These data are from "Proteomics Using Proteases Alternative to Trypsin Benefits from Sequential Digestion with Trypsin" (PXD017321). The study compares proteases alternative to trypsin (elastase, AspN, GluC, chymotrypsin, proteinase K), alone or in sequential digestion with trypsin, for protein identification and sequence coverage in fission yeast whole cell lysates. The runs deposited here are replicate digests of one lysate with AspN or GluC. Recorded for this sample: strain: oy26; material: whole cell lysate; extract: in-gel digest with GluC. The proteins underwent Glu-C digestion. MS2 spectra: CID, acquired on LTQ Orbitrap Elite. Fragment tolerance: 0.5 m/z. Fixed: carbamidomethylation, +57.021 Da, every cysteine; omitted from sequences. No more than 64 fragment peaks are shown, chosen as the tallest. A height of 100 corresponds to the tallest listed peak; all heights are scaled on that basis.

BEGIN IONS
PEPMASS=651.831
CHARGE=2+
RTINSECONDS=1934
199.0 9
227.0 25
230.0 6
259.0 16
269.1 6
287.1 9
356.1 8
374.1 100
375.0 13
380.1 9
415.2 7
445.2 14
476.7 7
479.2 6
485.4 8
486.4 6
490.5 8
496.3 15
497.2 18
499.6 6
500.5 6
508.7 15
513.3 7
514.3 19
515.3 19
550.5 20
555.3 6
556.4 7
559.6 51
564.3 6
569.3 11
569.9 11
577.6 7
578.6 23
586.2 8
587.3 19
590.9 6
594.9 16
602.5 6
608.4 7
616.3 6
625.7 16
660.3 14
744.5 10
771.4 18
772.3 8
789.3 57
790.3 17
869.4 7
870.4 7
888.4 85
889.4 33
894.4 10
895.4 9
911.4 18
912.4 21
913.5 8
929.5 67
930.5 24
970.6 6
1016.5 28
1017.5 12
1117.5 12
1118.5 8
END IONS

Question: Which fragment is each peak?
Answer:
- y3 +PEE, 374.1
- y4 +A, 445.2
- y6 +KS, 660.3
- y7 +E, 789.3
- y8 +V, 888.4
- y9 +K, 1016.5
- y9^2, 508.7
- y10 +T, 1117.5
- y10^2, 559.6
- y11^2 +A, 594.9
- b3 +NAT, 287.1
- b4 +K, 415.2
- b5 +V, 514.3
- b7 +EK, 771.4
- b9 +SA, 929.5
- y3-H2O, 356.1
- b3-H2O, 269.1
- b5-H2O, 496.3
- b5-NH3, 497.2
- b9-H2O, 911.4
- b9-NH3, 912.4
- y2-H2O or a3, 259.0
- y3 iso1, 375.0
- y7 iso1, 790.3
- y8 iso1, 889.4
- b9-NH3 iso1, 913.5
- b9 iso1, 930.5
- y9 iso1, 1017.5
- y10 iso1, 1118.5

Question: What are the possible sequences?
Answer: NATKVEKSAPEE [0.99]

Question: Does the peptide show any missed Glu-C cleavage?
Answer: 2, located after E6 and E11.